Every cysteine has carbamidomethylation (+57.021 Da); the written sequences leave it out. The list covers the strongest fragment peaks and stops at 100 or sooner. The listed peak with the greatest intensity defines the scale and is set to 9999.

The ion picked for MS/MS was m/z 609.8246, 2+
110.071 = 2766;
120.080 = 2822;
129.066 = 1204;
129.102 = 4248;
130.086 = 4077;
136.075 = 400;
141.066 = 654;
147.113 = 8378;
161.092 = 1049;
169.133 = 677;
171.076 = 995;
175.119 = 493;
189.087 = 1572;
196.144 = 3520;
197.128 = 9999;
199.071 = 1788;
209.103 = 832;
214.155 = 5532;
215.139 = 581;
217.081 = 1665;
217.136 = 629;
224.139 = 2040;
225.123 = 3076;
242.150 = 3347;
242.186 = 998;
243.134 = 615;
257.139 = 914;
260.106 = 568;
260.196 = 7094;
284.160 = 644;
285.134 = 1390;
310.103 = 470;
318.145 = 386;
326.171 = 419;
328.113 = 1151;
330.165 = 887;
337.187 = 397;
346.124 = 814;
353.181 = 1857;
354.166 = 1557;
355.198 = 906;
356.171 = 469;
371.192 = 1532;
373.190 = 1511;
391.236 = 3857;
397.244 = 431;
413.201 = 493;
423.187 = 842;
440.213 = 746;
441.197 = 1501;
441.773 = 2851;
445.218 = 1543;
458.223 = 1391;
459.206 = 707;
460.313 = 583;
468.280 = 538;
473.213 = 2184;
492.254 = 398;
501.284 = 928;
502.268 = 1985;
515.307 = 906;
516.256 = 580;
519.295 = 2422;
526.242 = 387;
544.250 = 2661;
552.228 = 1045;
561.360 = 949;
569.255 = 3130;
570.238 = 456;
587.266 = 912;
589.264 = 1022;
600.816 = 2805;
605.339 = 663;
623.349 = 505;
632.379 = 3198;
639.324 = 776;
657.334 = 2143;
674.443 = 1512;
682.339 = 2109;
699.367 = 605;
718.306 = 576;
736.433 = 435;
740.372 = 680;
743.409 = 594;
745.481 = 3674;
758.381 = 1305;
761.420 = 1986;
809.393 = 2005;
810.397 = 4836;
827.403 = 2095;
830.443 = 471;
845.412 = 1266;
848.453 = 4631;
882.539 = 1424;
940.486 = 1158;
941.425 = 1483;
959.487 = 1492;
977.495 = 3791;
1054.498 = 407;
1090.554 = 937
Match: QLESELQMLK
Match probability: 0.99
Could also be: -
Mods: none | Precursor error: +1.7 ppm | Bonds covered: 8 of 9 | Protein match: Protein Daple (CCDC88C, Q9P219) | Protein positions: 995-1004 | Species: Homo sapiens
Peak identities:
129.10	y1-H2O
130.09	y1-NH3
147.11	y1
189.09	ES-CO internal
199.07	ES-H2O internal
214.16	a2
215.14	LE-CO internal
217.08	ES internal
224.14	b2-H2O
225.12	b2-NH3
242.15	b2
242.19	y2-H2O
243.13	LE internal
260.11	QM internal
260.20	y2
328.11	ESE-H2O internal
330.17	LES internal
346.12	ESE internal
353.18	b3-H2O
354.17	b3-NH3
371.19	b3
373.19	LQM internal
391.24	y3
440.21	b4-H2O
441.20	b4-NH3
458.22	b4
459.21	LESE internal
501.28	y4-H2O
502.27	y4-NH3
519.30	y4
569.26	b5-H2O
570.24	b5-NH3
587.27	b5
600.82	p-H2O 2+
632.38	y5
682.34	b6-H2O
743.41	y6-H2O
761.42	y6
810.40	b7-H2O
830.44	y7-H2O
848.45	y7
959.49	y8-H2O
977.50	y8

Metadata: Sample: Homo sapiens. Experimental condition: clinical group: histologically normal; time: adult; material: CD8+ T cells; extract: basic reversed-phase peptide fractionation; method: basic reversed-phase fractionation, LTQ Orbitrap Elite; fraction: 06. The protease used was trypsin. The spectra were recorded with HCD fragmentation.